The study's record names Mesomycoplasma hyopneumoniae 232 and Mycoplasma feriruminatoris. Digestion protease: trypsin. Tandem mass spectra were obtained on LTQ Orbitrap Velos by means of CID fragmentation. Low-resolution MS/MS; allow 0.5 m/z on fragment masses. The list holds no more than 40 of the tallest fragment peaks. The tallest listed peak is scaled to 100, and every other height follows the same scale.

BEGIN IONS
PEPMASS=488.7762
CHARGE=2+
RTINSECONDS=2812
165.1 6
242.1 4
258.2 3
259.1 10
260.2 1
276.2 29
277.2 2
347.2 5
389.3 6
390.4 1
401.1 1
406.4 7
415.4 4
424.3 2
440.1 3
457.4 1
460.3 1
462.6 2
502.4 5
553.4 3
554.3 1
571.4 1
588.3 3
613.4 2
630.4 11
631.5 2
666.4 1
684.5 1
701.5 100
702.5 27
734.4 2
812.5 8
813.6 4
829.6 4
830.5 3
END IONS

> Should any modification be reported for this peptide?
No.

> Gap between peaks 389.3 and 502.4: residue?
The difference is 113.1, which corresponds to leucine or isoleucine (L/I), residue mass 113.1.

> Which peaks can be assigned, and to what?
| m/z | ion |
|---|---|
| 701.5 | y6 |
| 276.2 | y2 or b2 |
| 702.5 | y6 13C |
| 630.4 | y5 |
| 259.1 | b2-NH3 |
| 406.4 | y7-H2O^2 |
| 389.3 | y3 |
| 347.2 | b3 |
| 502.4 | y4 |
| 829.6 | y7 |
| 415.4 | y7^2 |
| 830.5 | b7 |
| 588.3 | b5 |
| 631.5 | y5 13C |
| 390.4 | y3 13C |

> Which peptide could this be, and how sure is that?
FQAQIIEK (prob. 99%)

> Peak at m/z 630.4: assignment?
The peak at m/z 630.4 is y5: the last 5 residues (QIIEK), charge 1+.

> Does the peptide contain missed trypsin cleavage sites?
No missed cleavages.